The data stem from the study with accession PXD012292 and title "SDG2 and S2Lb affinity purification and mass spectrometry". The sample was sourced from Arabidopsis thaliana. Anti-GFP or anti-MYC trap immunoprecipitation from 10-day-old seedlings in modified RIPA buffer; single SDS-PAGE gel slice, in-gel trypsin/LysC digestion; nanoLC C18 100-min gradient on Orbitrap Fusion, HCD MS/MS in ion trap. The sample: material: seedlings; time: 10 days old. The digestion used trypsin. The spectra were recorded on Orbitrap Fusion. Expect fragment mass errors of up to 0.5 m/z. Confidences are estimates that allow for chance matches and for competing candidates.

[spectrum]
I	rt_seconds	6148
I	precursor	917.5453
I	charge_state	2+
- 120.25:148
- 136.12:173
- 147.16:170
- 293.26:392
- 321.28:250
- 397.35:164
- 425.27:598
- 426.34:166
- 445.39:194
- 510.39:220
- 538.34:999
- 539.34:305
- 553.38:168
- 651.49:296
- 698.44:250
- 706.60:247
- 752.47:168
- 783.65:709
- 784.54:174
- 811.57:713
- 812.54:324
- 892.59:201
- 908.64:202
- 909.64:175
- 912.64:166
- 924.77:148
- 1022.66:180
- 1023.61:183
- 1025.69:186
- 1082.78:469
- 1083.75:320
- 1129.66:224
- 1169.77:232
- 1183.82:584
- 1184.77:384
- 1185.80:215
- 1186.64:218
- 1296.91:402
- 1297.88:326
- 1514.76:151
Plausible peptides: {"[Delta:H(2)C(2)]-LGNNLLTGTIPLGVANLK": "80%"}
Matched peaks: y1 (147.16); b3-H2O (293.26); a4 (397.35); b4 (425.27); b4+i (426.34); y4 (445.39); a5 (510.39); b5 (538.34); b5+i (539.34); b6 (651.49); b7 (752.47); y8 (811.57); y8+i (812.54); b9-H2O (892.59); p-H2O(2+) (908.64); y9 (924.77); b10 (1023.61); y10 (1025.69); y11 (1082.78); y11+i (1083.75); y12 (1183.82); y12+i (1184.77); y13 (1296.91); y13+i (1297.88)